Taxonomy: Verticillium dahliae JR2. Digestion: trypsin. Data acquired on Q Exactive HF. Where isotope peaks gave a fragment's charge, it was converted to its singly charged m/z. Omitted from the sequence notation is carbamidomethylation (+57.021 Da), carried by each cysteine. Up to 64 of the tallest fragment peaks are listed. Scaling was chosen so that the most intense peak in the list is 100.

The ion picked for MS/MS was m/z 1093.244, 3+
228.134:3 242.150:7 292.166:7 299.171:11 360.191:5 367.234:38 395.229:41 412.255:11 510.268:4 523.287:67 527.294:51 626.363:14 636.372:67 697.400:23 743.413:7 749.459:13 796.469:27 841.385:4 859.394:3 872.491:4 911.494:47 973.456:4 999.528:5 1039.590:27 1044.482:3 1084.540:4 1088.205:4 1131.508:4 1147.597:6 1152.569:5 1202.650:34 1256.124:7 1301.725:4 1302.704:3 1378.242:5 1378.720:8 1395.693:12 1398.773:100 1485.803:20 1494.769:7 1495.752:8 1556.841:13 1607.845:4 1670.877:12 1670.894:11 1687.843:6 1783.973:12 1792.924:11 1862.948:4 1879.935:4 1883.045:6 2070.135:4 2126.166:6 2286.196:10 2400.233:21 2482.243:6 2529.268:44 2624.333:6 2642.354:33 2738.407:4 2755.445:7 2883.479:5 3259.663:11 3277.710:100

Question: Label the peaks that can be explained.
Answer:
- y5, 527.294
- y6 +V, 626.363
- y7 +A, 697.400
- y8 +V, 796.469
- y9 +D, 911.494
- y10 +K, 1039.590
- y11 +Y, 1202.650
- y12 +V, 1301.725
- y13 +P, 1398.773
- y14 +S, 1485.803
- y14^2+, 743.413
- y15 +A, 1556.841
- y16 +N, 1670.894
- y17 +L, 1783.973
- y18 +V, 1883.045
- y19^2+ +D, 999.528
- y20 +K, 2126.166
- y21 +C, 2286.196
- y22 +N, 2400.233
- y23 +E, 2529.268
- y24 +I, 2642.354
- y25 +L, 2755.445
- y25^2+, 1378.242
- y26 +Q, 2883.479
- b4, 395.229
- b5 +Q, 523.287
- b6 +L, 636.372
- b7 +I, 749.459
- b10 +ENC, 1152.569
- b12 +KD, 1395.693
- b13 +V, 1494.769
- b14 +L, 1607.845
- b16 +NA, 1792.924
- b22, 2482.243
- y5-NH3, 510.268
- y23-H2O^2+, 1256.124
- y24-H2O, 2624.333
- y25-NH3, 2738.407
- b17-NH3, 1862.948
- a4, 367.234
- prec, 3277.710
- int. LN, 228.134
- int. LQ, 242.150
- int. YK, 292.166
- int. GLQ, 299.171
- int. PVY, 360.191
- int. LGLQ, 412.255

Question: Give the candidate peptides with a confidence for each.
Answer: [Gln->pyro-Glu]-QLGLQLIENCKDVLNASPVYKDVAVPTGPR
Confidence: 0.99

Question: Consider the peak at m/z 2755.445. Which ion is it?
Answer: mz=2755.445; ion=y25; description=the last 25 residues (LIENCKDVLNASPVYKDVAVPTGPR), charge 1+

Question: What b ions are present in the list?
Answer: b4, b5, b6, b7, b10, b12, b13, b14, b16 and b22.